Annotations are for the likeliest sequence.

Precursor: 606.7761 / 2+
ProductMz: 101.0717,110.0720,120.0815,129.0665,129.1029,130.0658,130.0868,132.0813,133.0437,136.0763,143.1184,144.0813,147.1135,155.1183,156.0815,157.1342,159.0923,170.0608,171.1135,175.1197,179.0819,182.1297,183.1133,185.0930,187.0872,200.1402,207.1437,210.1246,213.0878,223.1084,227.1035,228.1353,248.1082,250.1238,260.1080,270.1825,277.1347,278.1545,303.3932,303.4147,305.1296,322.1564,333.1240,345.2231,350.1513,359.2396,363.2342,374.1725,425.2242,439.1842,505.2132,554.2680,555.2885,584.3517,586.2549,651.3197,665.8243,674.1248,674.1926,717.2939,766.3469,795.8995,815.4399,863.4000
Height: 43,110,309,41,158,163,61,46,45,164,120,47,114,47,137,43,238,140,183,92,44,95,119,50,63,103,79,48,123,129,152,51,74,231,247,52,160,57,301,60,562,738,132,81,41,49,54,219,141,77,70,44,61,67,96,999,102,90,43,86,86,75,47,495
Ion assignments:
120.0815: immonium F
129.1029: y1-H2O
130.0868: y1-NH3
136.0763: immonium Y
147.1135: y1
159.0923: immonium W
278.1545: y2
322.1564: a2
350.1513: b2
374.1725: PEF internal
425.2242: y3
439.1842: PDPE internal
505.2132: PEFM internal
554.2680: y4
586.2549: PDPEF internal
651.3197: y5
717.2939: PDPEFM internal
766.3469: y6
863.4000: y7
Shortlist:
  WYPDPEFMK - 99%
Theoretical neutral mass: 1211.5321 Da
Precursor mass error: +4.5 ppm
Share of listed intensity explained: 47%
Bonds covered: 7 of 8
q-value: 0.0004
Source protein: Complex I-49kD (ND-49, Q9V4E0)
Protein's organism: Drosophila melanogaster
Residues whose order the peaks leave open: W1-Y2

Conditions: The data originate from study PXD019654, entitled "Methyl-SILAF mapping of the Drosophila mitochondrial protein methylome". Species sampled: Drosophila melanogaster. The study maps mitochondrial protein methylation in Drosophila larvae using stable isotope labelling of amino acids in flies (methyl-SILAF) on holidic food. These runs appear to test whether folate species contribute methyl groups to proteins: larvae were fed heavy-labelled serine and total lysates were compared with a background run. Larvae grown on holidic food with light or isotope-labelled serine; total larval proteins reduced, alkylated, trypsin-digested, desalted on C18; LC-MS/MS on Q Exactive HF. Cleavage enzyme: trypsin. Fragment ions were generated by HCD.